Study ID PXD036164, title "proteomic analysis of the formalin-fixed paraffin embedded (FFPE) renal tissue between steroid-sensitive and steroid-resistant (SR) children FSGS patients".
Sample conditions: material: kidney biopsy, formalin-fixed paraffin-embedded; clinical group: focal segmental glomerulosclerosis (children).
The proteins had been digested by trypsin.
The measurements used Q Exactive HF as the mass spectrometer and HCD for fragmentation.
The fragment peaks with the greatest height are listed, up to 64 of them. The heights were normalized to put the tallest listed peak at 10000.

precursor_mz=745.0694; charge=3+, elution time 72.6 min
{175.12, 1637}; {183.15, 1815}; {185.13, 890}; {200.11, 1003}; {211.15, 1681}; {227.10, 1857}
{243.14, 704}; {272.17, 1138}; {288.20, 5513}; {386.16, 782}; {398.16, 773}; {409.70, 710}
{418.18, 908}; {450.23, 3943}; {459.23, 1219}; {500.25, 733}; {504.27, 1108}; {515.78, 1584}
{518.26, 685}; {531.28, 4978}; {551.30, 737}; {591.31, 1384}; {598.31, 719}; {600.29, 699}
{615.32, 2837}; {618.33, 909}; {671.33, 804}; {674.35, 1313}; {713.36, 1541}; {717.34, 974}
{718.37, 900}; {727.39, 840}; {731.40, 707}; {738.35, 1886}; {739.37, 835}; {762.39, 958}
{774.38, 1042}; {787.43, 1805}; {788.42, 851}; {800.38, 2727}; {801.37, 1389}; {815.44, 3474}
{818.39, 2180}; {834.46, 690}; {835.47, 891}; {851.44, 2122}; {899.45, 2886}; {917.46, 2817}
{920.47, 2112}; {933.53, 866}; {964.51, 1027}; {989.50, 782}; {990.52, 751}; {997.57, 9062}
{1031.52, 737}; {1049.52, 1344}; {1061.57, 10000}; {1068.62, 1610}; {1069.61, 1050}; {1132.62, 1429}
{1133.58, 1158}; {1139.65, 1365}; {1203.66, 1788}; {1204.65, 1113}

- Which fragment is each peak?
  175.12 is y1 +R, 288.20 is y2 +L, 591.31 is y5 +STD, 738.35 is y6 +M(ox), 851.44 is y7 +L, 964.51 is y8 +L, 1061.57 is y9 +P, 531.28 is y9^2, 1132.62 is y10 +A, 1203.66 is y11 +A, 200.11 is b2 +AQ, 418.18 is b4 +M(ox)A, 717.34 is b6 +LW, 818.39 is b7 +T, 917.46 is b8 +V, 674.35 is y6-CH4SO, 787.43 is y7-CH4SO, 997.57 is y9-CH4SO, 1068.62 is y10-CH4SO, 1139.65 is y11-CH4SO, 800.38 is b7-H2O, 801.37 is b7-NH3, 899.45 is b8-H2O, 183.15 is int PL-CO, 185.13 is int AL, 211.15 is int PL

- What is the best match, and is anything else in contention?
  AQM(ox)ALWTVLAAPLLM(ox)STDLR [99%]